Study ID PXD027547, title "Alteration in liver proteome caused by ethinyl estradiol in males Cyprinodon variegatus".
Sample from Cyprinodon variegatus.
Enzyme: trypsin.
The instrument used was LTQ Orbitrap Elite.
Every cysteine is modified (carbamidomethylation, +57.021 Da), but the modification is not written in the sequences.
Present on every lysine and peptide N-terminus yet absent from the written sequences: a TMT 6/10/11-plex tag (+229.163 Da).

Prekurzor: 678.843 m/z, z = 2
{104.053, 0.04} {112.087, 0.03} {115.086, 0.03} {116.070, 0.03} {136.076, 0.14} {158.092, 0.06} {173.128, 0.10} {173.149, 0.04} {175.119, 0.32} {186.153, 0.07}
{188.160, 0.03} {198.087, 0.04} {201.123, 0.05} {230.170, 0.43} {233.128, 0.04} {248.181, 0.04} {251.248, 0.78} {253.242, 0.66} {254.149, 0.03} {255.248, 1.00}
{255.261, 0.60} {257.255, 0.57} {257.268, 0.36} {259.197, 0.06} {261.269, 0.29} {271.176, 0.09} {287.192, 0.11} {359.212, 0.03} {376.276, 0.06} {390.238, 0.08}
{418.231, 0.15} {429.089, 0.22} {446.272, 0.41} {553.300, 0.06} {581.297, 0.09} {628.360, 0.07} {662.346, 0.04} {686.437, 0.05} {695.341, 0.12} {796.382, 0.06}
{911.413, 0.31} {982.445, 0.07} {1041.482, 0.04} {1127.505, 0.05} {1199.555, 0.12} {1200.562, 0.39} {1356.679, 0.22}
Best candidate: GMYNTDASIR, probability 99%
Mods: only the fixed ones
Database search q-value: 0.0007
Termini: one end was not made by the enzyme
Order not shown by the fragments: S8-I9
Annotation: 104.053 = M immonium | 112.087 = R-NH3 immonium | 136.076 = Y immonium | 158.092 = y1-NH3 | 175.119 = y1 | 230.170 = cleaved tag | 259.197 = a1 | 271.176 = y2-NH3 | 287.192 = b1 | 390.238 = a2 | 418.231 = b2 | 446.272 = y4 | 553.300 = a3 | 581.297 = b3 | 662.346 = y6 | 695.341 = b4 | 796.382 = b5 | 911.413 = b6 | 982.445 = b7 | 1356.679 = parent